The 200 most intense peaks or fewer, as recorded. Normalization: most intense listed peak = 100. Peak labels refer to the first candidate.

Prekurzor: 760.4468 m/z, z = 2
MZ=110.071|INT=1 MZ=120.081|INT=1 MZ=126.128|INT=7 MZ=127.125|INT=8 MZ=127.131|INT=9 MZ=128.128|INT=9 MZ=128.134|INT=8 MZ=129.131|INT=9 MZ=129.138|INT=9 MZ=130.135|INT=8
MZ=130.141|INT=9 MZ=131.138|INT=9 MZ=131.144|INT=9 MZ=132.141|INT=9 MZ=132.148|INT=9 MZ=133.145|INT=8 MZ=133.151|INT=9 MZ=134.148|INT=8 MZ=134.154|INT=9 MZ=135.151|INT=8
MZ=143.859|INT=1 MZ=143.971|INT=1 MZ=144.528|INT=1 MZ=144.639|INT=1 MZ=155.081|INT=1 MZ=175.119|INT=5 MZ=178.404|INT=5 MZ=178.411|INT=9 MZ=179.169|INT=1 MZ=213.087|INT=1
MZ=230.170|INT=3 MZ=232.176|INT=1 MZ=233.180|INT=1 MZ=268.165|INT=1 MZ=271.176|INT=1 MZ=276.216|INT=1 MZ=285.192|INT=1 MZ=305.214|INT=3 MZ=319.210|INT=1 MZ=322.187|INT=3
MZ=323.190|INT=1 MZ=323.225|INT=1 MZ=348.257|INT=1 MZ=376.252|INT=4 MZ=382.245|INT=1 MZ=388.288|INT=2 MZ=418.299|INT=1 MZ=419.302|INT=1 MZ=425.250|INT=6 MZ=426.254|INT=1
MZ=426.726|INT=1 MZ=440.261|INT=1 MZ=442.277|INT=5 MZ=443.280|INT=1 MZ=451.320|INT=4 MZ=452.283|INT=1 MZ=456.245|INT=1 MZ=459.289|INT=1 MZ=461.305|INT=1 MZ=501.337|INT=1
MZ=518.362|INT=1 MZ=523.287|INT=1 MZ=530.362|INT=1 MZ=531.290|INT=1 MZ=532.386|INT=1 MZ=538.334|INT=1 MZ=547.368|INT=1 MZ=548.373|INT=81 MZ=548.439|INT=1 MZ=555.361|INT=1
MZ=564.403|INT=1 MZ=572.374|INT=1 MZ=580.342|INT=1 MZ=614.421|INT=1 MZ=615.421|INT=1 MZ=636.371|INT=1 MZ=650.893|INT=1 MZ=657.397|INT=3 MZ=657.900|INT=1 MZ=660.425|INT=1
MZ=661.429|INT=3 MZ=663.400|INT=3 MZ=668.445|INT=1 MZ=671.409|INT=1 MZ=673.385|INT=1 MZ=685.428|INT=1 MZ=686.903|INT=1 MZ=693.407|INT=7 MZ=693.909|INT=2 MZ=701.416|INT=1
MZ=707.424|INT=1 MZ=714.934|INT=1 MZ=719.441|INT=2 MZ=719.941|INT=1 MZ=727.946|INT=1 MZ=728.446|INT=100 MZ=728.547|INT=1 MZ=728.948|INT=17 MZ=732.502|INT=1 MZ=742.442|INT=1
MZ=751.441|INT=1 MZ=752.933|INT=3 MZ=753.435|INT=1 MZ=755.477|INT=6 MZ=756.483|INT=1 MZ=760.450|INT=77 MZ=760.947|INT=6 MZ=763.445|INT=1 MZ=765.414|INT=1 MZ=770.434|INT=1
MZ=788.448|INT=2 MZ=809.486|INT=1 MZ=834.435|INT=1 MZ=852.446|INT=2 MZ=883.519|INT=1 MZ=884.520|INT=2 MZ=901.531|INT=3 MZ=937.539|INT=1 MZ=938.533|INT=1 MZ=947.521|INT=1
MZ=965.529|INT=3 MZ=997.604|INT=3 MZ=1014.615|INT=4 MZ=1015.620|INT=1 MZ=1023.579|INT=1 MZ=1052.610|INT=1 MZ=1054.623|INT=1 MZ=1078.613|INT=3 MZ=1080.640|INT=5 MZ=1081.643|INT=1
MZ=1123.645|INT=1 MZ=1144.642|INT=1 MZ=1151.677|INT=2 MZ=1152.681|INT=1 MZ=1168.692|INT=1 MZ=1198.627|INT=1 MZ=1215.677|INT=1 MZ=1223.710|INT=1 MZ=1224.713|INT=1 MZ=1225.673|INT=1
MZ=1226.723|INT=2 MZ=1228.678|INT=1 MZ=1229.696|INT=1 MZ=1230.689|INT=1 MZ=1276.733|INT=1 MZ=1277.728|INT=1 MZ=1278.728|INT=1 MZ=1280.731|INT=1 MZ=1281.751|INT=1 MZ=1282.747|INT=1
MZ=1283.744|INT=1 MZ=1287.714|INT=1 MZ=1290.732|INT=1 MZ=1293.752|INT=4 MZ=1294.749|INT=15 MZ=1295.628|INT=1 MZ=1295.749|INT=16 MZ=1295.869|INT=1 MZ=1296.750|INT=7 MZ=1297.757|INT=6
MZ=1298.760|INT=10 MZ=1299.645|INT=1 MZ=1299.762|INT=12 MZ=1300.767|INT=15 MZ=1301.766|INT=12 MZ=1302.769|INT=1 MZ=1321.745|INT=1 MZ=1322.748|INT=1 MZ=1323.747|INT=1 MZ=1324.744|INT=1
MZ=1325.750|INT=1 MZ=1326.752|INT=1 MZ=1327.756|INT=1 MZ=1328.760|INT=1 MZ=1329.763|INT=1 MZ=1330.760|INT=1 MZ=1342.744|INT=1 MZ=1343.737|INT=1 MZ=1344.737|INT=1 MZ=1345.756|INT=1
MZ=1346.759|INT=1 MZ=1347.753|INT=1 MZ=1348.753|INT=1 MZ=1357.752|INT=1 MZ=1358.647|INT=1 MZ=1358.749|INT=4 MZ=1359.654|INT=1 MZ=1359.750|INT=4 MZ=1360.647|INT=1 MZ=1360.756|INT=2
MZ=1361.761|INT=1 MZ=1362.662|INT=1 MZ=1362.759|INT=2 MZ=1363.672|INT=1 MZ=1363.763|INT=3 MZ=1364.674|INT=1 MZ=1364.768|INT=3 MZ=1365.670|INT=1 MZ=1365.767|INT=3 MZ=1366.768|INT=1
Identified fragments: y1 +R at 175.119, y4 +PGI at 442.277, y5 +L at 555.361, y6 +L at 668.445, y7 +S at 755.477, y8 +E at 884.520, y9 +L at 997.604, y10 +M[+15.9949] at 1144.642, b1 +[+304.2071]-A at 376.252, b2 +M[+15.9949] at 523.287, b3 +L at 636.371, b4 +E at 765.414, b5 +S at 852.446, b6 +L at 965.529, b7 +L at 1078.613, y2-NH3 at 271.176, y4-NH3 at 425.250, y5-NH3 at 538.334, y10-CH4SO at 1080.640, b2-CH4SO at 459.289, b3-CH4SO at 572.374, b4-CH4SO at 701.416, b5-CH4SO at 788.448, b5-H2O at 834.435, b6-CH4SO at 901.531, b6-H2O at 947.521, b7-CH4SO at 1014.615, b9-CH4SO at 1168.692, b10-H2O at 1327.756, a1 at 348.257, a6 at 937.539, prec-CH4SO++ at 728.446, prec-H2O++ at 751.441, prec++ at 760.450, tag ion at 305.214, reporter at 126.128, reporter at 127.125, reporter at 127.131, reporter at 128.128, reporter at 128.134, reporter at 129.131, reporter at 129.138, reporter at 130.135, reporter at 130.141, reporter at 131.138, reporter at 131.144, reporter at 132.141, reporter at 132.148, reporter at 133.145, reporter at 133.151, reporter at 134.148, reporter at 134.154, reporter at 135.151, y4-NH3 13C at 426.254, y4 13C at 443.280, prec-CH4SO++ 13C at 728.948, y7 13C at 756.483, prec++ 13C at 760.947, b7-CH4SO 13C at 1015.620, y10-CH4SO 13C at 1081.643, b10-H2O 13C at 1328.760, b10-H2O 13C2 at 1329.763, b10-H2O 13C3 at 1330.760
Possible sequences:
1) [+304.2071]-AM[+15.9949]LESLLPGIR, probability 90%
Molecular formula: C61[13C]7H119N15[15N]2O19S
Calculated monoisotopic mass: 1518.8764 Da
Error: +1.7 ppm
Intensity explained: 58%
Cleavages seen: 8 of 10
Taxon: Homo sapiens
Stretches of unproven order: P8-I10

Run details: The sample derives from Homo sapiens. Experimental condition: strain: HCT116; material: cell lysate; extract: soluble fraction after 48-58 °C heat gradient; multiplexed treatments: water control, O-acetyl-ADP-ribose, ADP-ribose, nicotinamide, NAD, AMP (1 mM each). Proteolysis: trypsin. Setup: Orbitrap Fusion Lumos, HCD.